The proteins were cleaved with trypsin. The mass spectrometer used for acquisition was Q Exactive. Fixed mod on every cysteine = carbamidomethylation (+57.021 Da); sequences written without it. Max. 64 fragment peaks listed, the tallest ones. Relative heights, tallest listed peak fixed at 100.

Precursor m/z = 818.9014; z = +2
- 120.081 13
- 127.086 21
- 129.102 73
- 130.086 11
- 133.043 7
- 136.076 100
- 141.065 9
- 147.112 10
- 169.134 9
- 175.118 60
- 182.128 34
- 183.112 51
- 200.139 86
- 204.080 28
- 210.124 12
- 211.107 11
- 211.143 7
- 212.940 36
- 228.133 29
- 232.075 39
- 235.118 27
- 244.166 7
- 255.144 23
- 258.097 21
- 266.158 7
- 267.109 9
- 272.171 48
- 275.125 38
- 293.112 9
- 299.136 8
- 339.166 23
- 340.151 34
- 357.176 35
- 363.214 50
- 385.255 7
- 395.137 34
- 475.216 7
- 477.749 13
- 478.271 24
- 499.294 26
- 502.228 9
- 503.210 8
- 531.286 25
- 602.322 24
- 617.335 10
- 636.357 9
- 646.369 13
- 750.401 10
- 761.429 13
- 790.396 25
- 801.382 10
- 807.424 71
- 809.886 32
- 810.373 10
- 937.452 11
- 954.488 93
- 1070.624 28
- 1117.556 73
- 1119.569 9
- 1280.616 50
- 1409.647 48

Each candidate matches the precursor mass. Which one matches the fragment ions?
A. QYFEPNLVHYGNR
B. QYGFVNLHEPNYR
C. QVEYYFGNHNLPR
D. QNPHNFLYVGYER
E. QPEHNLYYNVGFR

QVEYYFGNHNLPR, choice C. Series b and y, matched ions: 1 for A, 1 for B, 14 for C, 1 for D and 2 for E.

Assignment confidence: 0.99
Annotated peaks: y1 (175.118), y2 (272.171), y3 (385.255), y4 (499.294), y5 (636.357), y6 (750.401), y7 (807.424), y8 (954.488), y8^2+ (477.749), y9 (1117.556), y10 (1280.616), y11 (1409.647), b2 (228.133), b3 (357.176), y2-17 (255.144), y7-17 (790.396), y8-17 (937.452), b2-18 (210.124), b2-17 (211.107), b3-18 (339.166), b3-17 (340.151), b4-18 (502.228), b4-17 (503.210), a2 (200.139), precursor-18^2+ (809.886), precursor-17^2+ (810.373), int LP (211.143), int EY (293.112), immonium F (120.081), immonium Y (136.076)